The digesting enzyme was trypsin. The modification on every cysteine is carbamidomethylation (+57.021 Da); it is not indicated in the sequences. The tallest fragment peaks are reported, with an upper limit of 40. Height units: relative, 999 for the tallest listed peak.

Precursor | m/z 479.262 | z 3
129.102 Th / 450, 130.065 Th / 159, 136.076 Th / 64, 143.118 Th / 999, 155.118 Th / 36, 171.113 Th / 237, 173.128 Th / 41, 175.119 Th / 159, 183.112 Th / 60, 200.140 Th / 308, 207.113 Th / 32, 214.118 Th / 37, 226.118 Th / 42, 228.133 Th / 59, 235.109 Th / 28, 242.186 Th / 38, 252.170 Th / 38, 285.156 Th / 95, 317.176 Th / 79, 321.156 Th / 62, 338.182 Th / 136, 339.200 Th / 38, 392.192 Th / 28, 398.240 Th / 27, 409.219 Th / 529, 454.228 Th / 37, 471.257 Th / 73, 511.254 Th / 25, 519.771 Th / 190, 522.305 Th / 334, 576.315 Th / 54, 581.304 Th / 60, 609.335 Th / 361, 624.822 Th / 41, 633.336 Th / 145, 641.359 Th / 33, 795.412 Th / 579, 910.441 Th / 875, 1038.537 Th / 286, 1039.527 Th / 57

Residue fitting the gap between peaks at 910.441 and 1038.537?
Gap of 128.096 observed, consistent with residue mass 128.095 for lysine (K).

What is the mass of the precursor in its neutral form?
Neutral mass: 1434.764 Da; formula: (m/z − 1.00728) × 3.

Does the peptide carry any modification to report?
None to report.

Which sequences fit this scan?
{"AVNLKDWSLAYR": "99%"}

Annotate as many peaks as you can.
Imm-Y (136.08), a2 (143.12), b2 (171.11), y1 (175.12), internal NL-CO (200.14), internal AY-CO (207.11), internal VN (214.12), internal NL (228.13), internal AY (235.11), internal LK (242.19), b3 (285.16), y2-NH3 (321.16), y2 (338.18), y3-NH3 (392.19), b4 (398.24), y3 (409.22), internal NLKD (471.26), y8-NH3 2+ (511.25), y8 2+ (519.77), y4 (522.31), y9 2+ (576.32), y5 (609.34), y10-NH3 2+ (624.82), y10 2+ (633.34), b6 (641.36), y6 (795.41), y7 (910.44), y8 (1038.54)

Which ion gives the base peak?
m/z: 143.118 | Ion: a2 | Description: the first 2 residues (AV), charge 1+, minus CO

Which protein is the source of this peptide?
DUF6314 domain-containing protein (SMACR_01467, A0A8S8ZS00), residues 663 to 674.

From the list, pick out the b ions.
b2, b3, b4 and b6.

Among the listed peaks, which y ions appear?
y1, y2, y3, y4, y5, y6, y7, y8, y9 and y10.